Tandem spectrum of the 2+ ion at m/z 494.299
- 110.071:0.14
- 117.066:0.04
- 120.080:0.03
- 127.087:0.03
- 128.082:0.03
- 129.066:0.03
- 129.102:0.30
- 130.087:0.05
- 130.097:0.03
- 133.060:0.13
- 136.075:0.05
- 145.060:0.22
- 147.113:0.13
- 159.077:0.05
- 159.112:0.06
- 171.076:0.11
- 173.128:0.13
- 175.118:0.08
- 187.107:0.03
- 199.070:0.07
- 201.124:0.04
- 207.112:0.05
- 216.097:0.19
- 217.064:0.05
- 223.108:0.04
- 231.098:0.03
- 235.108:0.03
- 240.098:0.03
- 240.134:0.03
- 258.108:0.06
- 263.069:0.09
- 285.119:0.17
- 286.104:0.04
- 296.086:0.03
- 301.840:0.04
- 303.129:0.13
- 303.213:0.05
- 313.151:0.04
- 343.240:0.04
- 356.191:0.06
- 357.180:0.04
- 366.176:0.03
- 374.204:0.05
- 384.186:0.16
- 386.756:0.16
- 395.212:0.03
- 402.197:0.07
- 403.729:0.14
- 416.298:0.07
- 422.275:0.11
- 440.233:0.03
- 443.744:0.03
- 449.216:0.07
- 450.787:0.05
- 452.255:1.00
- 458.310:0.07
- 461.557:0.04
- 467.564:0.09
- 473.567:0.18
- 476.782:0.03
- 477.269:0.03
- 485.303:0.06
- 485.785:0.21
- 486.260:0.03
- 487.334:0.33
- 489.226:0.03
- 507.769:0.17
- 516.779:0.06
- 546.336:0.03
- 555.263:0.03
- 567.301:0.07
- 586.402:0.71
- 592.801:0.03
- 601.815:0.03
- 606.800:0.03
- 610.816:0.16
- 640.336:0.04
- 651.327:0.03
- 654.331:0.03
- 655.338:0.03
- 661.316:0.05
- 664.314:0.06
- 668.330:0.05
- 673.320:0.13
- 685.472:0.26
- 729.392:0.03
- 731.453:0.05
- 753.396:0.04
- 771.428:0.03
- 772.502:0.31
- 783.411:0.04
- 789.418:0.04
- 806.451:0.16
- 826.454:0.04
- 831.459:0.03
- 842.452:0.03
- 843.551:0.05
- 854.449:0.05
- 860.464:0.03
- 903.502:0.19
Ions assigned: 117.066 a2 | 129.102 y1-H2O | 130.087 y1-NH3 | 145.060 b2 | 147.113 y1 | 216.097 b3 | 285.119 b4-H2O | 303.129 b4 | 303.213 y2 | 343.240 y6^2 | 374.204 a5 | 384.186 b5-H2O | 386.756 y7^2 | 402.197 b5 | 416.298 y3 | 422.275 y8^2 | 450.787 y9^2 | 485.785 precursor-NH3^2 | 487.334 y4 | 586.402 y5 | 685.472 y6 | 772.502 y7
Best candidate: SGASVVAIRK
Probability: 0.99
Mods: none
Formula: C42H78N14O13
Calculated mass: 986.5873 Da
Cleavages seen: 9 of 9
Species: Cricetulus griseus
Observed mass: 986.583 Da
Stretches of unproven order: none

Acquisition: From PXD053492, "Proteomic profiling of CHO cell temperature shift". Taxon: Cricetulus griseus. Recorded for this sample: strain: CHO-K1 (monoclonal antibody producing); material: cells; medium: SFM-II; treatment: 37 °C (no shift). The proteins underwent trypsin digestion. Note that the data were acquired on Orbitrap Eclipse with HCD fragmentation.